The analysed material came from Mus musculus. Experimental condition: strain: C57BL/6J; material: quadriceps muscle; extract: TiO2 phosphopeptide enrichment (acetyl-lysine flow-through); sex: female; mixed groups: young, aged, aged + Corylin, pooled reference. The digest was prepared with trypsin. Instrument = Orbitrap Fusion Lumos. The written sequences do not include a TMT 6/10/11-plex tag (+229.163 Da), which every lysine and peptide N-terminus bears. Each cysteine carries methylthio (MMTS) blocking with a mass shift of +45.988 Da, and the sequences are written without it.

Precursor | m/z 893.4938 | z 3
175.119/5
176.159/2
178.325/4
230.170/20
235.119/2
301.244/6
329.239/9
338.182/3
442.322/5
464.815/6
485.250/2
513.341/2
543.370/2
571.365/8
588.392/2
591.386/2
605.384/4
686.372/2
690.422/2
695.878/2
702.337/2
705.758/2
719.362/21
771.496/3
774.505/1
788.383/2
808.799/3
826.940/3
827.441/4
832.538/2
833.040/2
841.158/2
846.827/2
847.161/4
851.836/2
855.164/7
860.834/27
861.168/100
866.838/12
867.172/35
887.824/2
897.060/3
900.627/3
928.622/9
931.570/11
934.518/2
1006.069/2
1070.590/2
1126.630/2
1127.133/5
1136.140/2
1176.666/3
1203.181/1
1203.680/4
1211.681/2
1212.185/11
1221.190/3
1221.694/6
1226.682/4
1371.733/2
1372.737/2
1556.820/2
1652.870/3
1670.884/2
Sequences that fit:
1. VLEKPPSPKES[+79.9663]PHFYR (very strong, 99%)
Modifications: phosphorylation on S11; Calculated mass: 2677.4602 Da; Intensity explained: 42%; Bonds covered: 12 of 15; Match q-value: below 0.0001; Organism: Mus musculus; Order not shown by the fragments: P6-S7, P8-K9, P12-H13
Fragment matches:
- y1, 175.12
- whole tag, 230.17
- a1, 301.24
- b1, 329.24
- y2, 338.18
- b2, 442.32
- b4(2+), 464.82
- y3, 485.25
- b5(2+), 513.34
- a3, 543.37
- b3, 571.37
- b7(2+), 605.38
- y9-H3PO4(2+), 686.37
- y5-NH3, 702.34
- y5, 719.36
- y6-H3PO4, 788.38
- y12-H3PO4(2+), 826.94
- y12-H3PO4(2+) iso1, 827.44
- b9(2+), 832.54
- b9(2+) iso1, 833.04
- p-H3PO4(3+), 860.83
- p-NH3(3+), 887.82
- b10(2+), 897.06
- a4, 900.63
- b4, 928.62
- b11-H3PO4(2+), 931.57
- y15-H3PO4(2+), 1126.63
- y9-H3PO4, 1371.73
- y9-H3PO4 iso1, 1372.74
- y12-H3PO4, 1652.87